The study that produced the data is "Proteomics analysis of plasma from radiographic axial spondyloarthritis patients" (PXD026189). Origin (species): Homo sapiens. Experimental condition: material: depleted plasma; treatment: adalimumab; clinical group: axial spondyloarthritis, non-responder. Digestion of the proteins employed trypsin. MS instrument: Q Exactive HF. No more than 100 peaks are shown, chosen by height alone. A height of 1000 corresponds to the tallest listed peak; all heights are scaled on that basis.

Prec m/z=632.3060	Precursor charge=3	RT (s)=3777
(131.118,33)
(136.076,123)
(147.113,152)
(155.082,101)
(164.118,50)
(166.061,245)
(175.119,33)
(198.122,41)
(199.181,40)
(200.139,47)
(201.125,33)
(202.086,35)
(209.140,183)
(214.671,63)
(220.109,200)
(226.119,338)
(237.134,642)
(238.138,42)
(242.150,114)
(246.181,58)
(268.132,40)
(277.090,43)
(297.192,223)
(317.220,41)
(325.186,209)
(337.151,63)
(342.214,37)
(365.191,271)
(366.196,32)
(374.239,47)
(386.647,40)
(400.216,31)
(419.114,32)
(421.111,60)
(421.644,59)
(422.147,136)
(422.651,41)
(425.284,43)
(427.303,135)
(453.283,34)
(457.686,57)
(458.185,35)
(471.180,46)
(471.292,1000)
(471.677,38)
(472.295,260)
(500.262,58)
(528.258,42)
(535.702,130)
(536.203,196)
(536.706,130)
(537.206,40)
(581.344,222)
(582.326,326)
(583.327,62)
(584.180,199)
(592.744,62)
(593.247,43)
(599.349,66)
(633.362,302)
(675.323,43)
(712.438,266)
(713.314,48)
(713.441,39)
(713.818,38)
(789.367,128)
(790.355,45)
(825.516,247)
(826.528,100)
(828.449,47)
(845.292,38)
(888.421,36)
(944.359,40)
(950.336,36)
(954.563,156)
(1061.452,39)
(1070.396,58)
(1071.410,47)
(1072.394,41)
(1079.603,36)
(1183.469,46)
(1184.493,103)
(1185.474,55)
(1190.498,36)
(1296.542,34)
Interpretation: VHQYFNVELIQPGAVK, carrying an iron(III) ion in place of three protons (+52.911 Da) at an undetermined site
Assignment confidence: 90%
Protein: Complement C3 (C3, P01024); Protein positions: 1463-1478; Protein's organism: Homo sapiens
Peak assignments: 136.08 Imm-Y, 147.11 y1, 155.08 int PG, 198.12 int QP-CO, 209.14 a2, 226.12 int QP, 237.13 b2, 238.14 b2+i, 242.15 int IQ, 246.18 y2, 317.22 y3, 325.19 int PGAV, 365.19 b3, 366.20 b3+i, 374.24 y4, 471.29 y5, 472.30 y5+i, 500.26 a4, 528.26 b4, 535.70 b8^2, 582.33 y6-NH3, 583.33 y6-NH3+i, 599.35 y6, 675.32 b5, 712.44 y7, 713.44 y7+i, 789.37 b6, 825.52 y8, 888.42 b7, 1070.40 b8, 1183.47 b9, 1296.54 b10